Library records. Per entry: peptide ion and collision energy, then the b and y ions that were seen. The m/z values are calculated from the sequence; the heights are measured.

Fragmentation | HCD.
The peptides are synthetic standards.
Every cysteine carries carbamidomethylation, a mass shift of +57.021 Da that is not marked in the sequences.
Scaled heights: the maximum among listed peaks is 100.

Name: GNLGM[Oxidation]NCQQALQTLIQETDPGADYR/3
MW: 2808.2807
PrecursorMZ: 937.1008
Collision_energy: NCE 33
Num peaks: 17
172.072 8 b_2+
175.119 11 y_1+
285.156 2 b_3+
338.182 39 y_2+
339.664 4 y_6++
453.209 4 y_3+
489.213 2 b_5+
581.268 3 y_5+
603.255 2 b_6+
678.321 100 y_6+
793.348 6 y_7+
894.395 15 y_8+
1023.438 10 y_9+
1151.496 17 y_10+
1264.580 15 y_11+
1377.664 3 y_12+
1478.712 3 y_13+

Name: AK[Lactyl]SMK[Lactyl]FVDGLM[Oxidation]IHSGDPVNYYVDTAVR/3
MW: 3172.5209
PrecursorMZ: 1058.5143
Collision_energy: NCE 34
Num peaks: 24
175.119 47 y_1+
272.160 48 b_2+
274.187 4 y_2+
359.193 48 b_3+
446.272 38 y_4+
490.233 5 b_4+
561.299 15 y_5+
660.367 10 y_6+
690.349 4 b_5+
823.431 8 y_7+
846.902 11 y_15++
903.444 7 y_16++
986.494 15 y_8+
1062.015 6 y_19++
1100.537 18 y_9+
1119.528 8 y_20++
1169.063 6 y_21++
1242.597 6 y_22++
1296.658 100 y_11+
1342.655 4 y_23++
1411.685 5 y_12+
1468.707 23 y_13+
1555.739 35 y_14+
1692.798 21 y_15+

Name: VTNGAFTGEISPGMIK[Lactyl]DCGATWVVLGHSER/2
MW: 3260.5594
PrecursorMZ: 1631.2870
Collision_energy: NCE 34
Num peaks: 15
175.119 34 y_1+
201.123 11 b_2+
304.162 14 y_2+
372.188 11 b_4+
391.194 38 y_3+
443.225 13 b_5+
528.253 36 y_4+
585.274 100 y_5+
698.358 91 y_6+
797.426 76 y_7+
877.405 14 b_9+
896.495 41 y_8+
1082.574 34 y_9+
1183.622 24 y_10+
1311.680 10 y_12+